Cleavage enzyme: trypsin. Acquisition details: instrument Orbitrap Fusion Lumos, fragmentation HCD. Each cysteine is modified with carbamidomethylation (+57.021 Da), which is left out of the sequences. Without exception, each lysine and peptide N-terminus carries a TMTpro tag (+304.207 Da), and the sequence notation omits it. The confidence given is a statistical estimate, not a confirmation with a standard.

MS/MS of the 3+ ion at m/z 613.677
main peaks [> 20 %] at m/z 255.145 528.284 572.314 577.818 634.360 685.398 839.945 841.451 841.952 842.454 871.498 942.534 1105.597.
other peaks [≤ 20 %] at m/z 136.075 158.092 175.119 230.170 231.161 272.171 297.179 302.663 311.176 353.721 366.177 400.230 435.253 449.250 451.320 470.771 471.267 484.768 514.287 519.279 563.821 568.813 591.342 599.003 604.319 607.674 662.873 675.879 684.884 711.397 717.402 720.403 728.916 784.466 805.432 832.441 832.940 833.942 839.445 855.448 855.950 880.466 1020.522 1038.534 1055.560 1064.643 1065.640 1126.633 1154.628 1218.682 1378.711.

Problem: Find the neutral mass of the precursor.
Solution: The value is 1838.009 Da, the product of (m/z − 1.00728) and 3.

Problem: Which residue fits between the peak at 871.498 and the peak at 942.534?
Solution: Subtraction gives 71.036, which matches the residue mass of alanine (A) (71.037).

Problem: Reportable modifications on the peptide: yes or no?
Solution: No modifications to list.

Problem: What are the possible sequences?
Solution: RCLYASVLTAQPR 99%

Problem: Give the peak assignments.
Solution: y6 685.398; y5 572.314; y8 871.498; y9 942.534; y2-NH3 255.145; b6++ 528.284; b7++ 577.818; b8++ 634.360; y10 1105.597; b3-NH3 717.402; y12 1378.711; b9-H2O++ 675.879; y2 272.171; b9++ 684.884; imm. Y 136.075; b2-NH3 604.319; y4 471.267; y7 784.466; y11 1218.682; b5++ 484.768; b6 1055.560; b4++ 449.250; y1 175.119; b10-H2O++ 711.397; b6-H2O++ 519.279; a7 1126.633; b4-NH3 880.466; b7 1154.628; b2++ 311.176; p-H2O+++ 607.674; b10++ 720.403; b7-H2O++ 568.813; b1++ 231.161; y1-NH3 158.092; y3 400.230; b2-NH3++ 302.663; b6-NH3 1038.534

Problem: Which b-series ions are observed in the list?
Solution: b1, b2, b4, b5, b6, b7, b8, b9 and b10.

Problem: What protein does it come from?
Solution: Elongation factor 2 (EEF2, P13639), residues 727 to 739.

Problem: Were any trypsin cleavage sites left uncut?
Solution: 1 altogether: after R1.